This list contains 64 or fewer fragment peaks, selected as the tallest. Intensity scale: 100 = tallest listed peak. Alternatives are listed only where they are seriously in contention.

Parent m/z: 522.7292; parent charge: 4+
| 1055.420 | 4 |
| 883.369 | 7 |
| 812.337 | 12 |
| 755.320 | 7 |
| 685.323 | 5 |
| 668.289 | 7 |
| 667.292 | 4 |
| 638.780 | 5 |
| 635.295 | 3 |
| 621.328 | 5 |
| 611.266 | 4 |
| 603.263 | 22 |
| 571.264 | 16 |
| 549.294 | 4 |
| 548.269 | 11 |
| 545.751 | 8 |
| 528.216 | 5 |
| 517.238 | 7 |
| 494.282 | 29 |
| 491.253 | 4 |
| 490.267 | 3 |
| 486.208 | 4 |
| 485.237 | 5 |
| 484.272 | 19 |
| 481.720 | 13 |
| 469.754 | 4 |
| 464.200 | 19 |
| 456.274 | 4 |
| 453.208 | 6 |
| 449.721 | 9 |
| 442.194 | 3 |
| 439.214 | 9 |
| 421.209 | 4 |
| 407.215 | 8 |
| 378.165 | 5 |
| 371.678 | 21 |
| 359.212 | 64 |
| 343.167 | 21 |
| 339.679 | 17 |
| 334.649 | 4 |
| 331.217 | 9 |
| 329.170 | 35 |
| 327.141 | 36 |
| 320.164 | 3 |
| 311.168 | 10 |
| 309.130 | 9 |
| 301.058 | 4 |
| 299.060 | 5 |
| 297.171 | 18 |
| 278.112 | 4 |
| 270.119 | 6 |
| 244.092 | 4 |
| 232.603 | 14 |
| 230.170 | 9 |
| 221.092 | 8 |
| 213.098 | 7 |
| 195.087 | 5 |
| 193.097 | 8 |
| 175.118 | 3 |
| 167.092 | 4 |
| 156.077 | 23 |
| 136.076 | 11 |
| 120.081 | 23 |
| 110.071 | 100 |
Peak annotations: 156.077 -> y1, 213.098 -> y2, 270.119 -> y3, 327.141 -> y4, 464.200 -> y5, 232.603 -> y5 2+, 611.266 -> y6, 668.289 -> y7, 334.649 -> y7 2+, 755.320 -> y8, 378.165 -> y8 2+, 812.337 -> y9, 883.369 -> y10, 442.194 -> y10 2+, 1055.420 -> y12, 528.216 -> y12 2+, 491.253 -> b3, 548.269 -> b4, 685.323 -> b5, 343.167 -> b5 2+, 371.678 -> b6 2+, 453.208 -> b7 2+, 481.720 -> b8 2+, 517.238 -> b9 2+, 545.751 -> b10 2+, 603.263 -> b11 2+, 638.780 -> b12 2+, 667.292 -> b13 2+, 195.087 -> y2-H2O, 309.130 -> y4-H2O, 484.272 -> b4-CH4SO, 621.328 -> b5-CH4SO, 193.097 -> int GY-CO, 221.092 -> int GY, 244.092 -> int AGD, 278.112 -> int GYG, 110.071 -> H immonium, 120.081 -> F immonium, 136.076 -> Y immonium, 230.170 -> cleaved tag
Assignment: [TMT6plex]-GM[Oxidation]GGHGYGAGDAGSGFHGGGH
Posterior probability: 0.99
Formula: C84[13C]4H123N28[15N]O29S
Monoisotopic mass: 2086.8867 Da
Mass error: +0.5 ppm
Share of listed intensity explained: 64%
Bonds covered: 18 of 20
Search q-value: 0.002
Measured neutral mass: 2086.888 Da

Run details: The material is from Gallus gallus. Experimental condition: strain: specific-pathogen-free chicken; material: bursa of Fabricius; fraction: 5. Enzymatic digestion was performed using trypsin. Data were collected with HCD fragmentation on Q Exactive Plus.